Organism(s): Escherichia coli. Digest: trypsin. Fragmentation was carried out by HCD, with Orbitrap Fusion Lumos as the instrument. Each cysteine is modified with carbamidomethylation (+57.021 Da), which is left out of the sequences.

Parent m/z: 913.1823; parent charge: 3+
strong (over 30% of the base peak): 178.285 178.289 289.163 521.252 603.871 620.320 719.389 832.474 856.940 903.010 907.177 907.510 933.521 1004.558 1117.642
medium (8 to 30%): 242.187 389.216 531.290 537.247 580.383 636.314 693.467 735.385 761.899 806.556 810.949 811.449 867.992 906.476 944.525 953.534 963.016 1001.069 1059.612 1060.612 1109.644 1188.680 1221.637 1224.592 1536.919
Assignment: no reliable match